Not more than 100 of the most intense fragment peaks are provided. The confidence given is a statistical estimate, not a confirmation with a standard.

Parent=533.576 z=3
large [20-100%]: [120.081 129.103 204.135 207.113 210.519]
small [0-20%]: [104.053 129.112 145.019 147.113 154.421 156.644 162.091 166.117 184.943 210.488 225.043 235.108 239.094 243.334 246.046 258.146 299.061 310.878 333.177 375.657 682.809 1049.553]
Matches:
  SFMQEREETGAEGK: 0.90
PTMs: none | Chemical formula: C65H103N19O26S | Calculated mass: 1597.7042 Da | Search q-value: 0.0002 | Protein match: Sulfite reductase [NADPH] flavoprotein alpha-component (cysJ, O32214) | Protein positions: 475-488 | Stretches of unproven order: S1-F2, M3-A11
Peak identities: 207.113 = a2 | 204.135 = y2 | 129.103 = y1-H2O | 120.081 = imm. F | 147.113 = y1 | 104.053 = imm. M | 235.108 = b2 | 333.177 = y3 | 129.112 = imm. R | 682.809 = y12 2+

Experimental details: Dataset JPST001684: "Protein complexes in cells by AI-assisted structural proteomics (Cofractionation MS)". Sample origin: Bacillus subtilis subsp. subtilis str. 168. Recorded for this sample: strain: 168. Peptides were produced with trypsin as the protease. Measurements were performed with Q Exactive as the instrument.